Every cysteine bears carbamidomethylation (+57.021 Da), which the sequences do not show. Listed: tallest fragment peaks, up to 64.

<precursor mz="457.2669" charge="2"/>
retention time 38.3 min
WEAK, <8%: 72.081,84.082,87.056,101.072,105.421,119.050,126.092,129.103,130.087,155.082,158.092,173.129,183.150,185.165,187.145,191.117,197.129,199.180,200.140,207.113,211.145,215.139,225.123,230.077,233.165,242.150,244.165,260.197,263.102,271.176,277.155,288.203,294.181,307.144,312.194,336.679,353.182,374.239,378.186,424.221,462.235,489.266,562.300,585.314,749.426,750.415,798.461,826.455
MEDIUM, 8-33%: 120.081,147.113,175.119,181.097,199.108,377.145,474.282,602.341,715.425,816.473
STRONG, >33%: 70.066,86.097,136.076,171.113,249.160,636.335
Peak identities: 70.066 imm P | 86.097 imm L/I | 101.072 imm Q | 158.092 y(1)-NH3 | 171.113 a(2) | 175.119 y(1) | 181.097 b(2)-H2O | 187.145 TI-CO internal | 197.129 TI-H2O internal | 199.108 b(2) | 215.139 TI internal | 242.150 IQ internal | 271.176 y(2)-NH3 | 288.203 y(2) | 294.181 b(3)-H2O | 312.194 b(3) | 474.282 y(3) | 585.314 y(4)-NH3 | 602.341 y(4) | 715.425 y(5) | 798.461 y(6)-H2O | 816.473 y(6)
Ranked matches:
1. PTIQWLR - 99%
Mods: none
Chemical formula: C43H68N12O10
Precursor mass error: +1.2 ppm
Share of listed intensity explained: 50%
Backbone bonds with an ion: 6 of 6
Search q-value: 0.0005
Source protein: Titin (PSYICH_LOCUS13344, A0A9P0D1M7)
Location: 4754-4760
Taxon: Psylliodes chrysocephalus
Stretches of unproven order: none

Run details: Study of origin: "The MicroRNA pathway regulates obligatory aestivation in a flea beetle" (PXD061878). Sample species: Psylliodes chrysocephalus. Conditions of this sample: material: whole body, adult females (pool of 4). Proteolysis: trypsin. These are HCD spectra acquired on Q Exactive.